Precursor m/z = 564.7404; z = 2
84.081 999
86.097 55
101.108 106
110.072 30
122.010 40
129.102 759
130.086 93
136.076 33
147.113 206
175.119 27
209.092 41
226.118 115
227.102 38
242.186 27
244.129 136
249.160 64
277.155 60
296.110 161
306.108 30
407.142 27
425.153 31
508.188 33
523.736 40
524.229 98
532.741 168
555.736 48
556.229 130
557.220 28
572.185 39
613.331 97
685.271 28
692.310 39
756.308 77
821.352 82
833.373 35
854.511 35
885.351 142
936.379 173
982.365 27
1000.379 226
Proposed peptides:
  KN[+0.9840]EALM[+15.9949]EC[+45.9877]K	firm
Modified residues: deamidation on N2, oxidation on M6 and methylthio (MMTS) blocking on C8; Calculated mass: 1127.4661 Da; Precursor mass error: +0.1 ppm; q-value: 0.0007; Taxon: Homo sapiens
Annotated peaks: 84.081: immonium K-NH3, 129.102: y1-H2O, 1000.379: y8, 147.113: y1, 936.379: y8-CH4SO, 532.741: parent-CH4SO 2+, 296.110: y2, 885.351: y7, 244.129: b2, 556.229: parent-NH3 2+, 226.118: b2-H2O, 101.108: a1, 130.086: y1-NH3, 821.352: y7-CH4SO, 756.308: y6, 86.097: immonium L/I, 555.736: parent-H2O 2+, 572.185: y4, 692.310: y6-CH4SO, 227.102: b2-NH3, 833.373: b7, 508.188: y4-CH4SO, 425.153: y3, 685.271: y5, 982.365: b8, 407.142: y3-H2O

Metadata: In terms of species, the sample is from Homo sapiens. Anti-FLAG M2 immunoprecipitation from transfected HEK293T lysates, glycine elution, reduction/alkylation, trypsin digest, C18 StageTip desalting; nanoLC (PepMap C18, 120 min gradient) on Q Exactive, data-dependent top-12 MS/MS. Recorded for this sample: strain: HEK293T; material: cells (anti-FLAG immunoprecipitate); time: 48 h after transfection. Proteins were digested with trypsin. Fragmentation was carried out by HCD, with Q Exactive as the instrument.